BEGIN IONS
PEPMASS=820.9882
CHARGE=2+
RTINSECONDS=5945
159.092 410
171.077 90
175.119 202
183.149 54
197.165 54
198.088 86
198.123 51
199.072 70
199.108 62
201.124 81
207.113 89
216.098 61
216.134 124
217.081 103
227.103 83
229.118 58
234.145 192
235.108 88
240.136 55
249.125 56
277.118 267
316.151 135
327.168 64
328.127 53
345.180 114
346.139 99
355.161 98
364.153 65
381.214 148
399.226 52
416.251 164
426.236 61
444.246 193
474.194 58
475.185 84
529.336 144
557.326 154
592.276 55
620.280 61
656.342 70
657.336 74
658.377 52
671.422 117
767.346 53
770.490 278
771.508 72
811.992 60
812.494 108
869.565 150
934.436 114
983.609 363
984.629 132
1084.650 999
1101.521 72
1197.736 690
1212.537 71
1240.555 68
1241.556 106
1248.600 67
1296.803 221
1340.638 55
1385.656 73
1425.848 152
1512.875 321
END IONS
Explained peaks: 175.119 is y1; 671.422 is y5; 770.490 is y6; 869.565 is y7; 983.609 is y8; 1084.650 is y9; 1197.736 is y10; 1296.803 is y11; 1425.848 is y12; 1512.875 is y13; 216.134 is b2; 345.180 is b3; 444.246 is b4; 557.326 is b5; 658.377 is b6; 198.123 is b2-H2O; 199.108 is b2-NH3; 327.168 is b3-H2O; 426.236 is b4-H2O; 416.251 is a4; 529.336 is a5; 811.992 is p-H2O 2+; 198.088 is internal TN-H2O; 199.072 is internal SE-H2O; 201.124 is internal EV-CO; 216.098 is internal TN; 217.081 is internal SE; 229.118 is internal EV; 316.151 is internal SEV; 812.494 is p-H2O 2+ iso1
Sequences that fit: {"KSEVITNVVNK[+27.9949]LIR": 0.90}
Modified residues: formylation on K11
Monoisotopic mass: 1639.9621 Da
Error: -0.2 ppm
Backbone bonds with an ion: 10 of 13
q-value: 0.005
Order taken from the database: N10-I13

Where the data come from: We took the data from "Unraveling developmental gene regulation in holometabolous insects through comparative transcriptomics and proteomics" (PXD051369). Sampled organism(s): Bombyx mori. Sample details: material: whole animal; time: egg, freshly laid (white); stage: egg. Cleavage enzyme: trypsin. Fragment spectra were generated by HCD and measured on Orbitrap Exploris 480.